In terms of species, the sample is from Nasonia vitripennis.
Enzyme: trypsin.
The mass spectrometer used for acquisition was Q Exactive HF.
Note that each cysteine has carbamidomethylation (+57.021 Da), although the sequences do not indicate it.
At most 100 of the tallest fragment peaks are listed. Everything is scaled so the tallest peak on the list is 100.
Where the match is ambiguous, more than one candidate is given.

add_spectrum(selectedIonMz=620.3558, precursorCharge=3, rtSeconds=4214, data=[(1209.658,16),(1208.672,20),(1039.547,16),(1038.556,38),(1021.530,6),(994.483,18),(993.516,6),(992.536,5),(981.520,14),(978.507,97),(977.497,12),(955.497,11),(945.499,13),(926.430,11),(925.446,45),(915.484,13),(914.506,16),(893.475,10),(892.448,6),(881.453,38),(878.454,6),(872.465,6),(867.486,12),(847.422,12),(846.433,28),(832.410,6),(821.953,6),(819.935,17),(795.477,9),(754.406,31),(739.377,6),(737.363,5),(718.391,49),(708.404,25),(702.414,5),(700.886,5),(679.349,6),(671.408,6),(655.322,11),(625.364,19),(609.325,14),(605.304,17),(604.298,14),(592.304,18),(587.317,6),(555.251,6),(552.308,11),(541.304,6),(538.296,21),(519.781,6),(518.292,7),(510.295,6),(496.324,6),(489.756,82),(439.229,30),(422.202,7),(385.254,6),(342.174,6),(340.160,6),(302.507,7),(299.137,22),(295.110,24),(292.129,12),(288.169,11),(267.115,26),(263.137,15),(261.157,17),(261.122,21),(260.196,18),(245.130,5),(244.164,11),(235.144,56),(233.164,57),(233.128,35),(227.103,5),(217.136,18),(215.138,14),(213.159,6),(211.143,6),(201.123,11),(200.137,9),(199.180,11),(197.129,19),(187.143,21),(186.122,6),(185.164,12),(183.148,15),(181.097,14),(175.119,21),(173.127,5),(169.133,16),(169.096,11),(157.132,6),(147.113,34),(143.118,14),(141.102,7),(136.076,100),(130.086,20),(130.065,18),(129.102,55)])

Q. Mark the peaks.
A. 147.113 is y1 +K, 260.196 is y2 +L, 496.324 is y4 +HV, 625.364 is y5 +E, 754.406 is y6 +E, 867.486 is y7 +L, 1038.556 is y9 +GN, 519.781 is y9^2+, 1208.672 is y11 +GI, 197.129 is b2 +VP, 439.229 is b5 +AGN, 538.296 is b6 +V, 708.404 is b8 +IG, 129.102 is y1-H2O, 130.086 is y1-NH3, 1021.530 is y9-NH3, 422.202 is b5-NH3, 169.133 is a2

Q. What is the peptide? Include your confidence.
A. {"VPAGNVIGIGNLEEHVLK": "very likely, 90%"}
Likely also present: FLPYLQCGIK, 2+, precursor 619.83. Ions: 261.157 is b2, 605.304 is y5, 718.391 is y6, 881.453 is y7, 978.507 is y8